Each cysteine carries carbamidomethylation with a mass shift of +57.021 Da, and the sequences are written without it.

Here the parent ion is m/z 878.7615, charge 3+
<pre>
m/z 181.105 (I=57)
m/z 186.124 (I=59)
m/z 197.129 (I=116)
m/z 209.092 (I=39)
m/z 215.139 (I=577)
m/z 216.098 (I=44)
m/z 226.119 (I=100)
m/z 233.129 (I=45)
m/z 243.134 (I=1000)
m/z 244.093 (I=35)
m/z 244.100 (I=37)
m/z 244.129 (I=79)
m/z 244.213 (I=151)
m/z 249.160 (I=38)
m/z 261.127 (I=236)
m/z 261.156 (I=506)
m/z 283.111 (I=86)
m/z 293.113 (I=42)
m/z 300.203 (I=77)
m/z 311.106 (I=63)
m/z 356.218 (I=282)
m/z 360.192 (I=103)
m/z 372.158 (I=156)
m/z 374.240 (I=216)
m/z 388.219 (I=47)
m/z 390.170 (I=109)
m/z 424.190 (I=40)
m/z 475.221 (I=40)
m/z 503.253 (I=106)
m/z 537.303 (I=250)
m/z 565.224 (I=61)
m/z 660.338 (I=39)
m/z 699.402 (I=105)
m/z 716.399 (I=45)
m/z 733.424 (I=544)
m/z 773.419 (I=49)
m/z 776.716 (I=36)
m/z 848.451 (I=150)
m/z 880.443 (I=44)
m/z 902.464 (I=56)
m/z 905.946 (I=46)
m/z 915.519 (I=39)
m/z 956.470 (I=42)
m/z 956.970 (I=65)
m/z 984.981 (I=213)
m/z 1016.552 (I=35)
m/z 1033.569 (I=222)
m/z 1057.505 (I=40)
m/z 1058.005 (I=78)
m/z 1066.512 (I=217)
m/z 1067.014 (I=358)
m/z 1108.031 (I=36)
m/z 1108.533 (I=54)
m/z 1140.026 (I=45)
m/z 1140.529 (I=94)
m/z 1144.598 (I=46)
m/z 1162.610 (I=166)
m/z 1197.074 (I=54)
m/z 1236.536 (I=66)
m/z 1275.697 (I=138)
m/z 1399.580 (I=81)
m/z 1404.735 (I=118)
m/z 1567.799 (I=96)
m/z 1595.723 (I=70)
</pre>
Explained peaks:
y(2): 261.156
y(3): 374.240
y(4): 537.303
y(6): 733.424
y(7): 848.451
y(9): 1033.569
y(10): 1162.610
y(11): 1275.697
y(12): 1404.735
y(13): 1567.799
y(15)(2+): 905.946
y(16)(2+): 956.470
y(17)(2+): 984.981
y(18)(2+): 1066.512
y(19)(2+): 1140.026
b(2): 243.134
b(3): 356.218
b(4): 503.253
y(2)-NH3: 244.129
y(6)-NH3: 716.399
y(10)-H2O: 1144.598
y(18)-H2O(2+): 1057.505
y(18)-NH3(2+): 1058.005
y(19)-CH4SO(2+): 1108.031
a(2): 215.139
int GK: 186.124
int PV: 197.129
int TN: 216.098
int NE: 244.093
int LM[Oxidation]: 261.127
int M[Oxidation]Y-CO: 283.111
int EY: 293.113
int M[Oxidation]Y: 311.106
int PVY: 360.192
int ELM[Oxidation]-H2O: 372.158
int ELM[Oxidation]: 390.170
int LM[Oxidation]Y: 424.190
int DPVY: 475.221
y(16)(2+) isotope: 956.970
y(18)(2+) isotope: 1067.014
y(19)-CH4SO(2+) isotope: 1108.533
y(19)(2+) isotope: 1140.529
Proposed sequence: IELM[Oxidation]YGTNEYELEGKDPVYINK
Est. probability: 99%
Modifications: oxidation on M4
Share of listed intensity explained: 84%
From protein: Protein transport protein Sec24, putative (EHI_048310, A0A8U0WPL7)
Position in protein: 254-275
Residues whose order the peaks leave open: I1-E2, N8-E9, G14-K15, P17-V18, N21-K22

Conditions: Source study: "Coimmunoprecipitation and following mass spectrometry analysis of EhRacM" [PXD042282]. Source species: Entamoeba histolytica HM-1:IMSS. Sample details: strain: HM-1:IMSS; material: trophozoites; genotype: empty vector (pEhEx-HA mock); treatment: DSP crosslinking; medium: BIS medium; extract: anti-HA co-immunoprecipitation eluate. Protein digestion was performed with trypsin. Data acquired on Orbitrap Fusion Lumos.